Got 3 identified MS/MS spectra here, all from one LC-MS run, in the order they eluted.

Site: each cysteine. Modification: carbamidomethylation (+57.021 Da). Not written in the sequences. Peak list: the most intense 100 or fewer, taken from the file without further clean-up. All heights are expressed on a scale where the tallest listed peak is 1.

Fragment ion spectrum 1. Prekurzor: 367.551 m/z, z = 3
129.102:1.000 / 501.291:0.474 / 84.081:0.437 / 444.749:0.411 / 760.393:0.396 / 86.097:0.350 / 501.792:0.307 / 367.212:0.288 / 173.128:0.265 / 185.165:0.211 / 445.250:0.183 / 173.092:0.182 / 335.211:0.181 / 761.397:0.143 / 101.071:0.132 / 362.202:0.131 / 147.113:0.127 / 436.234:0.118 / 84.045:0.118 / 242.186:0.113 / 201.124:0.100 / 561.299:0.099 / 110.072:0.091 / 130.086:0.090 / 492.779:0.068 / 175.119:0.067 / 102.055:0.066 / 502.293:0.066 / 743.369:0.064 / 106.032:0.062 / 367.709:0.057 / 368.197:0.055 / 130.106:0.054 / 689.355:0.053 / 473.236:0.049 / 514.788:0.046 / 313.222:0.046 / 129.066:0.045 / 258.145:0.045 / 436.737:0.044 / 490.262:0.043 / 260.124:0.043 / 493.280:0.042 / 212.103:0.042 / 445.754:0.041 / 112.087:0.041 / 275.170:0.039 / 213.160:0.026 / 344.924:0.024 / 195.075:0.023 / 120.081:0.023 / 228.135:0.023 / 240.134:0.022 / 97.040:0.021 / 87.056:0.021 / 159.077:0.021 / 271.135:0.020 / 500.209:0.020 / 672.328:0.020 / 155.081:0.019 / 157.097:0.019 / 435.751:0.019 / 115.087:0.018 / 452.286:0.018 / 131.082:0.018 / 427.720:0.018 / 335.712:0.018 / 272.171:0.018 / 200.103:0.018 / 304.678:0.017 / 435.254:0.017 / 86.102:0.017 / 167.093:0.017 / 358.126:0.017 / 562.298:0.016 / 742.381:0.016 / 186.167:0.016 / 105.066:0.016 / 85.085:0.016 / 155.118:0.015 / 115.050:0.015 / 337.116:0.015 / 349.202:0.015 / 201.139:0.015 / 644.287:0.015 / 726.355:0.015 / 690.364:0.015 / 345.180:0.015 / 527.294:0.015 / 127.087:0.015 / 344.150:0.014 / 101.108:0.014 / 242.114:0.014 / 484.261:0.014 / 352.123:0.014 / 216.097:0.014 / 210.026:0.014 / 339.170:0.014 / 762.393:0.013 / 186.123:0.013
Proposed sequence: VLKAQAQSQK (99%)
Elemental formula: C47H85N15O15
Bonds covered: 9 of 9
Organism: Homo sapiens
Neutral mass: 1099.631 Da
Labelled peaks: 129.102 y1-H2O | 501.291 y9++ | 84.081 Imm-K-NH3 | 444.749 y8++ | 760.393 y7 | 86.097 Imm-L/I | 501.792 y9++ isotope | 185.165 a2 | 445.250 y8++ isotope | 173.092 y3-NH3++ | 761.397 y7 isotope | 101.071 Imm-Q | 362.202 y3 | 147.113 y1 | 436.234 y8-NH3++ | 84.045 Imm-Q-NH3 | 242.186 int(LK) | 561.299 y5 | 130.086 y1-NH3 | 492.779 y9-NH3++ | 502.293 y9++ 2nd isotope | 743.369 y7-NH3 | 130.106 y1-H2O isotope | 689.355 y6 | 473.236 y4-NH3 | 313.222 int(LKA) | 258.145 y2-NH3 | 436.737 y8-NH3++ isotope | 490.262 y4 | 493.280 y9-NH3++ isotope | 445.754 y8++ 2nd isotope | 275.170 y2 | 213.160 b2 | 672.328 y6-NH3 | 200.103 int(AQ) | 562.298 y5 isotope | 742.381 y7-H2O | 186.167 a2 isotope | 85.085 Imm-K-NH3 isotope | 690.364 y6 isotope | 345.180 y6++ | 101.108 Imm-K | 216.097 int(QS)

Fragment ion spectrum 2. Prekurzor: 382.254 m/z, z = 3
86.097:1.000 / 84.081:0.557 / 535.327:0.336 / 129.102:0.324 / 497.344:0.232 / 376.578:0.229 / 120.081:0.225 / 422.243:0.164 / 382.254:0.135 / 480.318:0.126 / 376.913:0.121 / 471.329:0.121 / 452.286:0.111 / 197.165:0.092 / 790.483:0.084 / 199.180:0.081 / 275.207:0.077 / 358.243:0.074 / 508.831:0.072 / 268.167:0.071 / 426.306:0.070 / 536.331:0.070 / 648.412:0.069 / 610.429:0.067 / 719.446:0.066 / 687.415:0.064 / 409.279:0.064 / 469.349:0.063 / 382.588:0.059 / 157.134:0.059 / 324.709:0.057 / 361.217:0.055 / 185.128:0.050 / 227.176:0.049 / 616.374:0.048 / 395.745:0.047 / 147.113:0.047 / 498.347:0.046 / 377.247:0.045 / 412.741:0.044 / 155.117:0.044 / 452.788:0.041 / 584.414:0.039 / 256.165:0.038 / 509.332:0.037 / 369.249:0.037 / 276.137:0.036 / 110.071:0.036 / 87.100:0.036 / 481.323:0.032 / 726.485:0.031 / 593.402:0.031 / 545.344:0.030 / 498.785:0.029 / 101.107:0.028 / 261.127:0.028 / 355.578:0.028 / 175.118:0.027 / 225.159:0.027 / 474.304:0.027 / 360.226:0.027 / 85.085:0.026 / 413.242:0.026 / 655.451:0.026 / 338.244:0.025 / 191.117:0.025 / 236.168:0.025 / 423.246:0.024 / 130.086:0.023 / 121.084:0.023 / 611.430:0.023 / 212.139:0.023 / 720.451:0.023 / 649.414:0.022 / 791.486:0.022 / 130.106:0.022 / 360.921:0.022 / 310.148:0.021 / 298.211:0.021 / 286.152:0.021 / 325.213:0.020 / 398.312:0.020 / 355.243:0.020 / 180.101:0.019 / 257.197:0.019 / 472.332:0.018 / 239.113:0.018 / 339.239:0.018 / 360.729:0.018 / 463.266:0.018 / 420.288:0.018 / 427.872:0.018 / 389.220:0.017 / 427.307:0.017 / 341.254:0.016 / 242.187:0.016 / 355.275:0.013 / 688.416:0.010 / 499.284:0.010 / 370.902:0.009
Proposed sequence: KILAAIIM[Oxidation]KK (99%)
Elemental formula: C53H101N13O12S
Bonds covered: 9 of 9
Organism: Homo sapiens
Neutral mass: 1143.740 Da
Labelled peaks: 86.097 Imm-L/I | 84.081 Imm-K-NH3 | 535.327 y4 | 129.102 y1-H2O | 497.344 b5 | 376.578 parent-NH3+++ | 422.243 y3 | 382.254 parent+++ | 480.318 b5-NH3 | 376.913 parent-NH3+++ isotope | 471.329 y4-CH4SO | 452.286 y8++ | 790.483 y7 | 199.180 int(IL-CO) | 275.207 y2 | 358.243 y3-CH4SO | 508.831 y9++ | 268.167 y4++ | 426.306 b4 | 536.331 y4 isotope | 648.412 y5 | 610.429 b6 | 719.446 y6 | 409.279 b4-NH3 | 469.349 a5 | 382.588 parent+++ isotope | 157.134 int(LA-CO) | 324.709 y5++ | 185.128 int(LA) | 227.176 int(IL) | 395.745 y7++ | 147.113 y1 | 498.347 b5 isotope | 377.247 parent-NH3+++ 2nd isotope | 452.788 y8++ isotope | 584.414 y5-CH4SO | 256.165 int(LAA) | 509.332 y9++ isotope | 369.249 int(ILAA) | 276.137 int(M[Oxidation]K) | 87.100 Imm-L/I isotope | 481.323 b5-NH3 isotope | 726.485 y7-CH4SO | 593.402 b6-NH3 | 101.107 a1 | 261.127 int(IM[Oxidation]) | 225.159 b2-NH3 | 360.226 y6++ | 85.085 Imm-K-NH3 isotope | 655.451 y6-CH4SO | 338.244 b3-NH3 | 236.168 y4-CH4SO++ | 423.246 y3 isotope | 130.086 y1-NH3 | 611.430 b6 isotope | 720.451 y6 isotope | 649.414 y5 isotope | 791.486 y7 isotope | 130.106 y1-H2O isotope | 360.921 parent-CH4SO+++ | 298.211 int(ILA) | 325.213 y5++ isotope | 398.312 a4 | 257.197 y2-H2O | 472.332 y4-CH4SO isotope | 360.729 y6++ isotope | 420.288 y8-CH4SO++ | 389.220 int(IM[Oxidation]K) | 427.307 b4 isotope | 242.187 b2

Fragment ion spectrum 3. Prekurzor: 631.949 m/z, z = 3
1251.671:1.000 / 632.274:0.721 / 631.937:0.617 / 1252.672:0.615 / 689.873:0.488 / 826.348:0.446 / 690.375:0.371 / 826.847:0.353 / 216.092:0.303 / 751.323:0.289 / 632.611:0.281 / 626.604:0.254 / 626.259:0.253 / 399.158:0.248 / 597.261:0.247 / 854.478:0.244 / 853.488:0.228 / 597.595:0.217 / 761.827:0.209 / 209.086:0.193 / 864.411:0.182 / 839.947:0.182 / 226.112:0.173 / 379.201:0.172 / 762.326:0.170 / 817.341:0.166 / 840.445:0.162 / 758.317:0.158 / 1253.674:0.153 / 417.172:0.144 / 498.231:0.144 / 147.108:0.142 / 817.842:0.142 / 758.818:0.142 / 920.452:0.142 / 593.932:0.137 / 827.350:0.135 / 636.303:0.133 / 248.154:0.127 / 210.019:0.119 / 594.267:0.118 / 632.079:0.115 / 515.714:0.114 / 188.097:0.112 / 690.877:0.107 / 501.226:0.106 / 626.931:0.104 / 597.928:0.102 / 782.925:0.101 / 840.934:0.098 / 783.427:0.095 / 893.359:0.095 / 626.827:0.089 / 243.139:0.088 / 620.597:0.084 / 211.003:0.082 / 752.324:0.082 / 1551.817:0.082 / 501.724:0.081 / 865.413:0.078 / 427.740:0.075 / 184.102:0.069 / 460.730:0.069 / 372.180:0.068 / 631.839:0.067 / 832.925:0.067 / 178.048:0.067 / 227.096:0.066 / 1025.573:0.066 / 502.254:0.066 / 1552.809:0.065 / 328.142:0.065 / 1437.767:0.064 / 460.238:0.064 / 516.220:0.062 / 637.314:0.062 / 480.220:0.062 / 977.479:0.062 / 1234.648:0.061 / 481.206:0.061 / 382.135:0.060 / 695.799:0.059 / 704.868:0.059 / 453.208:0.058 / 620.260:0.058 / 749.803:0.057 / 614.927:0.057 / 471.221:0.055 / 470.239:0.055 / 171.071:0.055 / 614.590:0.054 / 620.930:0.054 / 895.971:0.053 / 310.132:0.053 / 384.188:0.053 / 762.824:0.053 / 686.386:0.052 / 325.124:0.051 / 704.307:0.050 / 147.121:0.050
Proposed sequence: NKEDQYDHLDAADMTK (99%)
Elemental formula: C78H120N22O31S
Bonds covered: 9 of 15
Organism: Homo sapiens
Neutral mass: 1892.825 Da
Labelled peaks: 826.348 y14++ | 826.847 y14++ isotope | 751.323 y7 | 626.259 parent-NH3+++ | 597.261 b5-H2O | 761.827 y13++ | 864.411 y8 | 379.201 y3 | 762.326 y13++ isotope | 817.341 y14-H2O++ | 758.317 b13++ | 817.842 y14-H2O++ isotope | 758.818 b13++ isotope | 593.932 y15+++ | 827.350 y14++ 2nd isotope | 636.303 y6 | 594.267 y15+++ isotope | 515.714 b8++ | 501.226 int(KEDQ) | 893.359 b7 | 752.324 y7 isotope | 865.413 y8 isotope | 372.180 b3 | 516.220 b8++ isotope | 481.206 int(DHLD) | 695.799 y12-NH3++ | 749.803 b13-NH3++ | 762.824 y13++ 2nd isotope | 704.307 y12++

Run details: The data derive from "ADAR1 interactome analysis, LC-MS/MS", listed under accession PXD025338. The sample derives from Homo sapiens. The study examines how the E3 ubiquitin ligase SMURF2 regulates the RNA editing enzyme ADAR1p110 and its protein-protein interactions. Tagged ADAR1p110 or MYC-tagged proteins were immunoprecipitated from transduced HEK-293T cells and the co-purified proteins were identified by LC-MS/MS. Conditions of this sample: strain: HEK-293T; material: cells. The protease here was trypsin. Fragmentation was carried out by HCD, with Q Exactive as the instrument.